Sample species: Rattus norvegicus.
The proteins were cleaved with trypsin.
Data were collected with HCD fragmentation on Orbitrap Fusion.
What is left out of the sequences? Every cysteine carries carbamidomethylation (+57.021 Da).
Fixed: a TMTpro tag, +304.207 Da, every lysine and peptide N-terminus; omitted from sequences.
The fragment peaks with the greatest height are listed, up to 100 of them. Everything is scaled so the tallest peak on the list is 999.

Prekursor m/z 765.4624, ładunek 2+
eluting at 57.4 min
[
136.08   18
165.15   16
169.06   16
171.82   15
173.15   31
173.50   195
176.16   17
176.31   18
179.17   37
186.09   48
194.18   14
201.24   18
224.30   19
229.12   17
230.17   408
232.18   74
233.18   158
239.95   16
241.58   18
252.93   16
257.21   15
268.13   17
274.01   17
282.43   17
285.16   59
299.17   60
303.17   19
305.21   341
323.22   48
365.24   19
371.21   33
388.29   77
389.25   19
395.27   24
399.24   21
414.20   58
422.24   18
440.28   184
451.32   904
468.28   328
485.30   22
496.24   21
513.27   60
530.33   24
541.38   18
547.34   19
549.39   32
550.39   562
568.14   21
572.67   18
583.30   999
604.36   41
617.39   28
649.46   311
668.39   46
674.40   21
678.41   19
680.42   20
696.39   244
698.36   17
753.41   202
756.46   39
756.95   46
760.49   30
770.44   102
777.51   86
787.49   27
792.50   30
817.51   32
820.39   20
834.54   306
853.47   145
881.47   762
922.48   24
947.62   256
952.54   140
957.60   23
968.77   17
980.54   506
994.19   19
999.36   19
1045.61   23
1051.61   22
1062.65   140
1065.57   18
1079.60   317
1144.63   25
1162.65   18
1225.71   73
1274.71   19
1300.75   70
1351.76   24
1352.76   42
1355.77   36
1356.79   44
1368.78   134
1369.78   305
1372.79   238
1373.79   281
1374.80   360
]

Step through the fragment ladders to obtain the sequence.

Precursor m/z = 765.4624, charge = 2+, neutral mass = 1528.910 Da.

y ladder (C-terminus first), start = water + proton (19.018):
y1 451.32: +432.30 = K(+304.21)
y2 550.39: +99.07 = V
y3 649.46: +99.07 = V
y4 777.51: +128.05 = Q
y5 834.54: +57.03 = G
y6 947.62: +113.08 = L/I
y7 1062.65: +115.03 = D
The whole peptide (MH+) lies 467.27 above the last y ion, matching Y with the terminal +304.21

The b-ion series, read from the N-terminus, with a start of 1.007 (one proton):
b1 468.28: +467.27 = Y with the terminal +304.21
b2 583.30: +115.02 = D
b3 696.39: +113.09 = L/I
b4 753.41: +57.02 = G
b5 881.47: +128.06 = Q
b6 980.54: +99.07 = V
b7 1079.60: +99.06 = V
Step from the final b ion to the whole peptide (MH+ - H2O): 432.31 = K(+304.21)

Sequence matched: YDLGQVVK (theoretical mass 1528.911 Da). The mass differences alone cannot distinguish L from I.

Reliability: 0.99
Identified fragments:
| m/z | ion |
|---|---|
| 136.08 | imm. Y |
| 186.09 | int(GQ) |
| 229.12 | int(DL) |
| 285.16 | int(GQV) |
| 299.17 | int(LGQ) |
| 305.21 | whole tag |
| 414.20 | int(DLGQ) |
| 440.28 | a_1+ |
| 451.32 | y_1+ |
| 468.28 | b_1+ |
| 550.39 | y_2+ |
| 583.30 | b_2+ |
| 649.46 | y_3+ |
| 668.39 | a_3+ |
| 696.39 | b_3+ |
| 753.41 | b_4+ |
| 756.46 | parent-H2O++ |
| 756.95 | parent-NH3++ |
| 760.49 | y_4-NH3+ |
| 777.51 | y_4+ |
| 817.51 | y_5-NH3+ |
| 834.54 | y_5+ |
| 853.47 | a_5+ |
| 881.47 | b_5+ |
| 947.62 | y_6+ |
| 952.54 | a_6+ |
| 980.54 | b_6+ |
| 1045.61 | y_7-NH3+ |
| 1051.61 | a_7+ |
| 1062.65 | y_7+ |
| 1079.60 | b_7+ |